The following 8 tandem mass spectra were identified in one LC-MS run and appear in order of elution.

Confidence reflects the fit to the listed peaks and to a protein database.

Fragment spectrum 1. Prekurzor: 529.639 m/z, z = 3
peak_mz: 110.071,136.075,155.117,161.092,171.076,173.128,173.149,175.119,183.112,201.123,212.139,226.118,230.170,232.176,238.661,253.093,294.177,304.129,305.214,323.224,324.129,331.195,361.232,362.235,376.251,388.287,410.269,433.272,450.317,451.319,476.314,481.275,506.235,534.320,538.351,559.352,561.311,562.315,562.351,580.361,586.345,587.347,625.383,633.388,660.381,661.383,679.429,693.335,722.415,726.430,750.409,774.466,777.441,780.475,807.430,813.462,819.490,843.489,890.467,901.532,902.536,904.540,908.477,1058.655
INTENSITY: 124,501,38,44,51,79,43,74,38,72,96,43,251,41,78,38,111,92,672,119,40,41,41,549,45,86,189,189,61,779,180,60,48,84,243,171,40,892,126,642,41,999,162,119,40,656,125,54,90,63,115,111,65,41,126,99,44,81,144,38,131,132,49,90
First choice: (+304.21)-GPQYGTVEK(+304.21)
Certainty: 99%
Mods: a TMTpro tag on the N-terminus and a TMTpro tag on K9 | Intensity explained: 50% | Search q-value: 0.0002
Fragment matches:
- 136.075: immonium Y
- 173.128: int TV-CO
- 183.112: int TV-H2O
- 201.123: int TV
- 226.118: int PQ
- 305.214: tag ion
- 362.235: b1
- 451.319: y1
- 559.352: a3
- 562.351: y2-H2O
- 580.361: y2
- 587.347: b3
- 679.429: y3
- 722.415: a4
- 750.409: b4
- 780.475: y4
- 807.430: b5
- 819.490: y5-H2O
- 890.467: b6-H2O
- 908.477: b6

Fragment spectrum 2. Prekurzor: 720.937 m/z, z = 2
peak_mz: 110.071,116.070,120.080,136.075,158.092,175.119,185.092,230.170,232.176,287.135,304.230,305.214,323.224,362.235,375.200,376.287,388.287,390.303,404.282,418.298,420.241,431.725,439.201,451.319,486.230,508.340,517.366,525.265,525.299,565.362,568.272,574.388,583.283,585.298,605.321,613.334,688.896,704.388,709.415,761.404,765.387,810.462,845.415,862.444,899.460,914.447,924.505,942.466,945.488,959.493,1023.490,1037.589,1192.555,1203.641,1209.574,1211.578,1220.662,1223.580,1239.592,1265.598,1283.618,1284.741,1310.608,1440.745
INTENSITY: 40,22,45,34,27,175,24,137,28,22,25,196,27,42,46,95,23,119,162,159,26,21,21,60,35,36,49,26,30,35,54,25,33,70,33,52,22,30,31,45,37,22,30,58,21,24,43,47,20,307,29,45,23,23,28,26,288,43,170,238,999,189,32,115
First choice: (+304.21)-VLGGTGSGGK(+304.21)
Certainty: 90%
Mods: a TMTpro tag on the N-terminus and a TMTpro tag on K10 | Intensity explained: 16% | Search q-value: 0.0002
Fragment matches:
- 305.214: tag ion
- 376.287: a1
- 404.282: b1
- 451.319: y1
- 508.340: y2
- 517.366: b2
- 565.362: y3
- 574.388: b3
- 709.415: y5
- 810.462: y6
- 924.505: y8
- 1037.589: y9

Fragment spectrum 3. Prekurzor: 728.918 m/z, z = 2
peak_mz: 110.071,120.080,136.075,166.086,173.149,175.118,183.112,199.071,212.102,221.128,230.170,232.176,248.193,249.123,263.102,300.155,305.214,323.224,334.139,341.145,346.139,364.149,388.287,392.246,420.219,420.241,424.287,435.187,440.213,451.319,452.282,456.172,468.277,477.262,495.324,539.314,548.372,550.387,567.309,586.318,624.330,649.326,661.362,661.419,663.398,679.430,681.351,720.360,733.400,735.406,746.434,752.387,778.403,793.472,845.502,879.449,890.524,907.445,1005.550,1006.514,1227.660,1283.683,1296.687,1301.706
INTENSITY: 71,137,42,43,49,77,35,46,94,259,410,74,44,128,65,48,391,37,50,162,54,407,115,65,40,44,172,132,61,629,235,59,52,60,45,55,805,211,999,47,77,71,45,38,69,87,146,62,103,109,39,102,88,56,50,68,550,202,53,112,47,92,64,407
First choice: (+304.21)-FDPNEVK(+304.21)
Certainty: 99%
Mods: a TMTpro tag on the N-terminus and a TMTpro tag on K7 | Intensity explained: 47% | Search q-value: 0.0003
Fragment matches:
- 120.080: immonium F
- 305.214: tag ion
- 341.145: int PNE
- 424.287: a1
- 440.213: int PNEV
- 451.319: y1
- 452.282: b1
- 456.172: int DPNE
- 539.314: a2
- 550.387: y2
- 567.309: b2
- 661.419: y3-H2O
- 679.430: y3
- 778.403: b4
- 793.472: y4
- 879.449: a5
- 890.524: y5
- 907.445: b5
- 1005.550: y6
- 1006.514: b6

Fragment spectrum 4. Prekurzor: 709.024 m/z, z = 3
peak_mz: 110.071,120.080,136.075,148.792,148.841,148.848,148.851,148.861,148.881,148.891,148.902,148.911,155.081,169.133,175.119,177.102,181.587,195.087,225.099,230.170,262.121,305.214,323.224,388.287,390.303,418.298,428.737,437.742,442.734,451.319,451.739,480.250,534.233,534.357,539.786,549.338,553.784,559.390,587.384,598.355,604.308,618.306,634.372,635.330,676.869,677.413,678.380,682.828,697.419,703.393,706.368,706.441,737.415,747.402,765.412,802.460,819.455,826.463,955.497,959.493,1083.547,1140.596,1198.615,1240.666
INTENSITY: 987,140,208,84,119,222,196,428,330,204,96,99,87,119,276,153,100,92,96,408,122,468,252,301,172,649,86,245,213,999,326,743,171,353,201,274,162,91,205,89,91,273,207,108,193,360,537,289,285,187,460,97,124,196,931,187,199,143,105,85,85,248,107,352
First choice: (+304.21)-LMESHGFEEYM(+15.99)K(+304.21)
Certainty: 99%
Mods: a TMTpro tag on the N-terminus, oxidation on M11 and a TMTpro tag on K12 | Intensity explained: 54% | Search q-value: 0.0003
Fragment matches:
- 110.071: immonium H
- 120.080: immonium F
- 136.075: immonium Y
- 195.087: int HG
- 225.099: int SH
- 305.214: tag ion
- 390.303: a1
- 418.298: b1
- 442.734: b5-H2O^2
- 451.319: y1
- 451.739: b5^2
- 480.250: b6^2
- 534.357: y2-CH4SO
- 549.338: b2
- 553.784: b7^2
- 598.355: y2
- 618.306: b8^2
- 678.380: b3
- 682.828: b9^2
- 697.419: y3-CH4SO
- 737.415: a4
- 747.402: b4-H2O
- 765.412: b4
- 826.463: y4-CH4SO
- 959.493: b6

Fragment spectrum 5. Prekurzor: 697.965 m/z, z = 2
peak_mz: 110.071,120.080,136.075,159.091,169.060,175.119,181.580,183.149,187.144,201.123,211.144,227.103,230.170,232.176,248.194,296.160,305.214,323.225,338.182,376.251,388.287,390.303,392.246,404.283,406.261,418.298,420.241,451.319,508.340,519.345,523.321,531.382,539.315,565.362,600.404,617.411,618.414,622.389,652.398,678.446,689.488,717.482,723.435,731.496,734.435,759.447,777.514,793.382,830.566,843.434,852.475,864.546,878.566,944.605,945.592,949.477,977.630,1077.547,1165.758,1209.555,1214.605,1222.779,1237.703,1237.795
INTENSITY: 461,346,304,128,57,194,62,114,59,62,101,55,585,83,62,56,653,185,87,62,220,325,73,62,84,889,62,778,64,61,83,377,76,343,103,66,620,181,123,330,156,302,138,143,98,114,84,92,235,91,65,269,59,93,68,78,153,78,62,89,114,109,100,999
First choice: (+304.21)-LISVLNK(+304.21)
Certainty: 99%
Mods: a TMTpro tag on the N-terminus and a TMTpro tag on K7 | Intensity explained: 46% | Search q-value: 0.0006
Fragment matches:
- 305.214: tag ion
- 390.303: a1
- 418.298: b1
- 451.319: y1
- 531.382: b2
- 565.362: y2
- 600.404: b3-H2O
- 618.414: b3
- 678.446: y3
- 689.488: a4
- 717.482: b4
- 777.514: y4
- 830.566: b5
- 864.546: y5
- 944.605: b6
- 977.630: y6

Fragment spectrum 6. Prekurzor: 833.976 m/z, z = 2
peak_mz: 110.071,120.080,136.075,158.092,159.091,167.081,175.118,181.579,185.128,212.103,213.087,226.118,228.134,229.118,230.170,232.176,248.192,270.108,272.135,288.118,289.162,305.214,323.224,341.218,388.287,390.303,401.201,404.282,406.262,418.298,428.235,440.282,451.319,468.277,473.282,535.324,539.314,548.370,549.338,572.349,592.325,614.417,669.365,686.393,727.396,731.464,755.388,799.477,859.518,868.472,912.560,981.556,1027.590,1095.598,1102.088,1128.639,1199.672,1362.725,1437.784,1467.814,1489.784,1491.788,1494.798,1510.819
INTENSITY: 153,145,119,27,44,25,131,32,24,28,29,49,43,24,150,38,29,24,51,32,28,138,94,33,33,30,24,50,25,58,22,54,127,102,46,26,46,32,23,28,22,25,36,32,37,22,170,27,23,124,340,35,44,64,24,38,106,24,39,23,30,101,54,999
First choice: (+304.21)-YATDLLNVALNR
Certainty: 99%
Mods: a TMTpro tag on the N-terminus | Intensity explained: 42% | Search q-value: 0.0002
Fragment matches:
- 136.075: immonium Y
- 158.092: y1-NH3
- 175.118: y1
- 270.108: int ATD-H2O
- 272.135: y2-NH3
- 288.118: int ATD
- 289.162: y2
- 305.214: tag ion
- 341.218: int LLN
- 401.201: int ATDL
- 440.282: a1
- 468.277: b1
- 473.282: y4
- 539.314: b2
- 572.349: y5
- 669.365: y6-NH3
- 686.393: y6
- 727.396: a4
- 755.388: b4
- 799.477: y7
- 868.472: b5
- 912.560: y8
- 981.556: b6
- 1027.590: y9
- 1095.598: b7
- 1128.639: y10
- 1199.672: y11

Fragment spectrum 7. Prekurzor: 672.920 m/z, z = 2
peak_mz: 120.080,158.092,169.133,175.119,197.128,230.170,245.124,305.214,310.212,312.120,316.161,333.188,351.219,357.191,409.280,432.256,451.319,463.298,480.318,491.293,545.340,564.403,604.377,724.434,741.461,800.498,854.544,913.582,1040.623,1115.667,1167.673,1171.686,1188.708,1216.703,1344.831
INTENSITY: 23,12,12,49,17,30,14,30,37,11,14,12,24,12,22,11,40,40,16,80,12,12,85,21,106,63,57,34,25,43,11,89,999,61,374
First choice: (+304.21)-WLPVLVASR
Certainty: 99%
Mods: a TMTpro tag on the N-terminus | Intensity explained: 44% | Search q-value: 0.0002
Fragment matches:
- 158.092: y1-NH3
- 175.119: y1
- 245.124: y2-NH3
- 305.214: tag ion
- 310.212: int LPV
- 316.161: y3-NH3
- 333.188: y3
- 409.280: int PVLV
- 432.256: y4
- 463.298: a1
- 480.318: int PVLVA
- 491.293: b1
- 545.340: y5
- 604.377: b2
- 724.434: y7-NH3
- 741.461: y7
- 800.498: b4
- 854.544: y8
- 913.582: b5
- 1344.831: parent

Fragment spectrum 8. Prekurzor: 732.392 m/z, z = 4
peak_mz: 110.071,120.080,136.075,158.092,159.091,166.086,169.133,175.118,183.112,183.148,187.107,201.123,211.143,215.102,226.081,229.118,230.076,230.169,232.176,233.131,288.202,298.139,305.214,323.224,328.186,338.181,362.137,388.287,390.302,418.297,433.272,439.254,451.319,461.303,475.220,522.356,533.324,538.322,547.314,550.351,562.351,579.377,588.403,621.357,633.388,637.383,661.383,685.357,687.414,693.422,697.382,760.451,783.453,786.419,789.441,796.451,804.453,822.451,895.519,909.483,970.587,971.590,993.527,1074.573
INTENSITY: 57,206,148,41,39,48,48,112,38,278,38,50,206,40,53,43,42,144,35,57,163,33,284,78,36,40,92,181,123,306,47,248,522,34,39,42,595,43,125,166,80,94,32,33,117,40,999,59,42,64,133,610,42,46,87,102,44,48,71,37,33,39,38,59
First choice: (+304.21)-IDQVPIIDVM(+15.99)INDFGDQNQK(+304.21)
Certainty: 90%
Mods: a TMTpro tag on the N-terminus, oxidation on M10 and a TMTpro tag on K20 | Intensity explained: 68% | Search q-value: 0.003
Fragment matches:
- 120.080: immonium F
- 183.148: int PI-CO
- 187.107: int DV-CO
- 201.123: int ID-CO
- 211.143: int PI
- 215.102: int DV
- 229.118: int ID
- 230.076: int ND
- 305.214: tag ion
- 328.186: int IDV
- 362.137: int DVM(+15.99)
- 390.302: a1
- 418.297: b1
- 439.254: int PIID
- 451.319: y1
- 475.220: int IDVM(+15.99)
- 533.324: b2
- 538.322: int PIIDV
- 562.351: y2-NH3
- 579.377: y2
- 633.388: a3
- 661.383: b3
- 685.357: int PIIDVM(+15.99)
- 693.422: y3
- 760.451: b4
- 804.453: y4-NH3
- 970.587: b6
- 971.590: b6 13C
- 993.527: y6

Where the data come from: This one is from Mus musculus. Experimental condition: material: chondrocytes; extract: total protein (unenriched); fraction: 03. The peptides come from proteins digested with trypsin. Which instrument? Orbitrap Fusion Lumos.